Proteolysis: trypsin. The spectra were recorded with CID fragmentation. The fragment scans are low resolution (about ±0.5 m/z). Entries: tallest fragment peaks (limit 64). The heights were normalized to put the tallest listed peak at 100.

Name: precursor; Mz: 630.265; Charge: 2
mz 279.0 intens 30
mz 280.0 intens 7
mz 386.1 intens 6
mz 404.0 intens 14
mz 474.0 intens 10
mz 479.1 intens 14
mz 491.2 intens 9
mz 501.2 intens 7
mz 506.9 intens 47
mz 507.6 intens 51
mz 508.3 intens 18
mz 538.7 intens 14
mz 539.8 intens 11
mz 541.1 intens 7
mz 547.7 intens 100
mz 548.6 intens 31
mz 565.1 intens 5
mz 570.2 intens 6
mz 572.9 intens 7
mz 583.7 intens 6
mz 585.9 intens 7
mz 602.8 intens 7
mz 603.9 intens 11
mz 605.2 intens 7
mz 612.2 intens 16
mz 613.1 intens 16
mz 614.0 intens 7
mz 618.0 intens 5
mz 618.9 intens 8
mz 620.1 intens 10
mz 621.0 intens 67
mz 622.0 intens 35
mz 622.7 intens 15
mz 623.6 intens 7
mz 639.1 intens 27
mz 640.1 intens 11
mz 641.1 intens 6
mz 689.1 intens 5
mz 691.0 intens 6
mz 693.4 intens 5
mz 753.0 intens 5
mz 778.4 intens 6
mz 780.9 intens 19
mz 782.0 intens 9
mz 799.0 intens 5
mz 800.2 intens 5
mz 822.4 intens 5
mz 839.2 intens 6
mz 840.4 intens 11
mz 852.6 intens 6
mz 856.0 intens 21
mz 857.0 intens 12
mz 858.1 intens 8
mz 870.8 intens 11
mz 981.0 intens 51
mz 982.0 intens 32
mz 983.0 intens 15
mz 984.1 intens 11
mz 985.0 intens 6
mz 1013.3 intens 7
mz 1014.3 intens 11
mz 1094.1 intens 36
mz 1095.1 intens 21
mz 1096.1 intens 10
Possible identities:
#1 GSMQGC(cam)C(cam)SILF [very high]
Calculated mass: 1258.5145 Da
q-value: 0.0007
Peaks accounted for:
981.0  b9
1094.1  b10
982.0  b9 isotope
279.0  y2
639.1  y5
1095.1  b10 isotope
856.0  y7
780.9  b7
404.0  b4
479.1  y4
857.0  y7 isotope
640.1  y5 isotope
603.9  b6-NH3
782.0  b7 isotope
386.1  b4-H2O
753.0  a7
799.0  y6